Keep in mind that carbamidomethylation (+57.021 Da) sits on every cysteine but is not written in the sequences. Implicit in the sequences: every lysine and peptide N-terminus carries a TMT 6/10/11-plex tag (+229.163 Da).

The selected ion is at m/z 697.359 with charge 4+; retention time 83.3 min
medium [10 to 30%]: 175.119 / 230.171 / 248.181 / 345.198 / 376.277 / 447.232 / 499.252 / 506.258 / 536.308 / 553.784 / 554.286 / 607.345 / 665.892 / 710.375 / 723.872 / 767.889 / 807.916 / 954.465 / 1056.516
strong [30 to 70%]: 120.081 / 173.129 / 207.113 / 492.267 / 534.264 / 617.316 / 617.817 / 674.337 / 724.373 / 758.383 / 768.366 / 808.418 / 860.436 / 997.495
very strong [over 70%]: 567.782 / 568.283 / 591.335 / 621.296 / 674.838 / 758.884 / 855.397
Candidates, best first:
#1 DFVPGDHHVNVSVVTVSFSSSQGR (0.99)
PTMs: only the fixed ones | Theoretical neutral mass: 2785.3986 Da | Share of listed intensity explained: 81% | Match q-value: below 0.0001 | Protein: Isoform 10 of Myelin basic protein (Mbp, P04370-10) | Organism: Mus musculus
Peak annotations:
758.884  b12-H2O++ isotope
591.335  b3+
621.296  y6+
855.397  y8+
568.283  b8++ isotope
567.782  b8++
674.838  b10++ isotope
860.436  b6+
120.081  F immonium
758.383  b12-H2O++
674.337  b10++
724.373  b11++ isotope
534.264  y5+
997.495  b7+
617.817  b9++ isotope
492.267  b2+
617.316  b9++
768.366  y7+
808.418  b13-H2O++ isotope
723.872  b11++
230.171  intact tag
499.252  b7++
175.119  y1+
345.198  b1+
807.916  b13-H2O++
954.465  y9+
447.232  y4+

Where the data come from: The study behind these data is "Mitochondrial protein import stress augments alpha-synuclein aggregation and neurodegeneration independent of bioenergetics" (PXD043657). The sample is from Mus musculus. Experimental condition: material: spinal cord, Triton X-100 insoluble fraction; extract: 0.5% Triton X-100 insoluble fraction. Peptides were produced with trypsin as the protease. The instrument in this experiment was Orbitrap Fusion Lumos.